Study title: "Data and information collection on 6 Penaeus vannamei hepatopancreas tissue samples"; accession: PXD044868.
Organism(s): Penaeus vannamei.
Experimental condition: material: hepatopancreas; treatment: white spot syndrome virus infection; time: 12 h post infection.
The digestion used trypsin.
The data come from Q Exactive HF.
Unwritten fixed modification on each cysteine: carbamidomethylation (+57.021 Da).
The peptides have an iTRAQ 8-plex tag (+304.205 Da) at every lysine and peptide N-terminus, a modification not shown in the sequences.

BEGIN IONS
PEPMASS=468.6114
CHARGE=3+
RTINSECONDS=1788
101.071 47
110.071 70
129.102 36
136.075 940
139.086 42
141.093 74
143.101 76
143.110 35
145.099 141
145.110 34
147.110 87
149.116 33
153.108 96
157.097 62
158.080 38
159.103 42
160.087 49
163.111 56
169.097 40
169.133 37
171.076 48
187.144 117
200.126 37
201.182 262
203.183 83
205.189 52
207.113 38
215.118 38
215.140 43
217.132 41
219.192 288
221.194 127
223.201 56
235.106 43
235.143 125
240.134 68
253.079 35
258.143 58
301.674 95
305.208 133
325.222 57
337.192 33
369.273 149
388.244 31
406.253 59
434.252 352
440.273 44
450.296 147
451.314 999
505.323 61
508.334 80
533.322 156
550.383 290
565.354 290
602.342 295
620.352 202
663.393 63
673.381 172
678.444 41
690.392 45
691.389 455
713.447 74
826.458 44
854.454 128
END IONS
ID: EVSAYVK
Match confidence: 0.90
Competing matches: none close
Share of listed intensity explained: 57%
Bonds covered: 6 of 6
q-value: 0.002
Order not fixed by the main ion series: none
Peak labels: 451.314 y1; 136.075 imm. Y; 691.389 b4; 434.252 b1; 602.342 b3-H2O; 550.383 y2; 620.352 b3; 673.381 b4-H2O; 533.322 b2; 305.208 whole tag; 854.454 b5; 713.447 y3; 240.134 int VSA-H2O; 663.393 a4; 505.323 a2; 406.253 a1; 258.143 int VSA; 826.458 a5; 235.106 int AY; 207.113 int AY-CO